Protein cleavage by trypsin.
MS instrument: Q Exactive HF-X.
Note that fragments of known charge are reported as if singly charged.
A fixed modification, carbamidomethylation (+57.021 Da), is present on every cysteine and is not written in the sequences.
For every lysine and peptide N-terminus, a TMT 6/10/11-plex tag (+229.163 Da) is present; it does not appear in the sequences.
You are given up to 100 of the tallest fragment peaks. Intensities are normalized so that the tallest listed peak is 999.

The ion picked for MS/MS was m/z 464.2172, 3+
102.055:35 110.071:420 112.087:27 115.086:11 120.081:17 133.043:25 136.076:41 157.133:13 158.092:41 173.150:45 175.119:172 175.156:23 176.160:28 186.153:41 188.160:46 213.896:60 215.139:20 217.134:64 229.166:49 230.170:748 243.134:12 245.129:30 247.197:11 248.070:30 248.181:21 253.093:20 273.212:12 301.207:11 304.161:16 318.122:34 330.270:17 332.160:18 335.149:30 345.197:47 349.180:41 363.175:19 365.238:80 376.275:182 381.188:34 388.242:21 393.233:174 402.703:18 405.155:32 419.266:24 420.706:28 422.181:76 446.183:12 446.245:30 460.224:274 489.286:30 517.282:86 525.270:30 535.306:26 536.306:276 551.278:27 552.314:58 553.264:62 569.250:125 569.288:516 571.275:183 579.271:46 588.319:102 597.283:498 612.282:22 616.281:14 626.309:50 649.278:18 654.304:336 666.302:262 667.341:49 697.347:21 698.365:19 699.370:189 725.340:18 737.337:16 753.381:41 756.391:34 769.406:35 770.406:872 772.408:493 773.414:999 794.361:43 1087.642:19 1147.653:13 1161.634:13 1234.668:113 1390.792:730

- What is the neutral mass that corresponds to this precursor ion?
  1389.630 Da, which is the difference m/z − 1.00728 multiplied by 3.

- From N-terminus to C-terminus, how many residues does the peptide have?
  Residue count: 10.

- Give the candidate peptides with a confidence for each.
  DDHGAPFSCR (confidence 0.99)

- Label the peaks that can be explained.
  110.071 H immonium, 112.087 R-NH3 immonium, 120.081 F immonium, 133.043 C(cam) immonium, 158.092 y1-NH3, 175.119 y1, 230.170 whole tag, 318.122 y2-NH3, 332.160 int PFS, 335.149 y2, 345.197 b1, 363.175 b5²⁺, 405.155 y3-NH3, 422.181 y3, 460.224 b2, 569.250 y4, 569.288 a3, 579.271 b3-H2O, 597.283 b3, 626.309 a4, 649.278 y5-NH3, 654.304 b4, 666.302 y5, 697.347 a5, 725.340 b5, 737.337 y6, 794.361 y7